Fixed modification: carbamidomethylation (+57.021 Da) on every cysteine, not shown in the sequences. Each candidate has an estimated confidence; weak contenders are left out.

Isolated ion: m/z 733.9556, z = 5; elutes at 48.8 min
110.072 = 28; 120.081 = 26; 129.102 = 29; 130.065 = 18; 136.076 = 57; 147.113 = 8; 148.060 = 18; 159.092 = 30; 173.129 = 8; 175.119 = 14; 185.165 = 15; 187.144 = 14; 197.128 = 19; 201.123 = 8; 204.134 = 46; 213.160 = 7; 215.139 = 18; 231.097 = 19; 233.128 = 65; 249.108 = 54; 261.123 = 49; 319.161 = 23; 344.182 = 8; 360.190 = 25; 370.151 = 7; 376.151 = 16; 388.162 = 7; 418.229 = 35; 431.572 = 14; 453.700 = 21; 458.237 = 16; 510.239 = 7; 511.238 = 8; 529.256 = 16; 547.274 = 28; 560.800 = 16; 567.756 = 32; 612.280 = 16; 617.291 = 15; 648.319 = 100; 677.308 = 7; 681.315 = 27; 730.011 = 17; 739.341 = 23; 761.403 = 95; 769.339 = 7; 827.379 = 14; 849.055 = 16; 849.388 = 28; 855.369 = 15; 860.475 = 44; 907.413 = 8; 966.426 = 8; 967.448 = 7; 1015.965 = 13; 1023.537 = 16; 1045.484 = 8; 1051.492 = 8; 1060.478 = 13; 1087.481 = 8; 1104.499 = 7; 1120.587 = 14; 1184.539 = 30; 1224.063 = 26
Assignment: [Acetyl]-TVCFYGHLDVQPADRGDGWLTDPYVLTEVDGK - 90%
Intensity explained: 63%
Cleavages seen: 11 of 31
Protein: Beta-Ala-His dipeptidase (CNDP1, Q96KN2)
Protein positions: 126-157
Observed mass: 3664.742 Da
Residues whose order the peaks leave open: T1-G18, W19-D22
Peak labels: 147.113 is y1+; 204.134 is y2+; 319.161 is y3+; 418.229 is y4+; 547.274 is y5+; 648.319 is y6+; 761.403 is y7+; 860.475 is y8+; 1023.537 is y9+; 1120.587 is y10+; 560.800 is y10++; 1015.965 is b18++; 849.388 is b22+++; 129.102 is y1-H2O+; 529.256 is y5-H2O+; 215.139 is a2+; 185.165 is internal VL-CO; 213.160 is internal VL; 231.097 is internal TE; 233.128 is internal PY-CO; 261.123 is internal PY; 344.182 is internal LTE; 360.190 is internal PYV; 376.151 is internal DPY; 458.237 is internal GWLT; 110.072 is Imm-H; 120.081 is Imm-F; 136.076 is Imm-Y; 159.092 is Imm-W

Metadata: The sample derives from Homo sapiens. Which fragmentation method? HCD.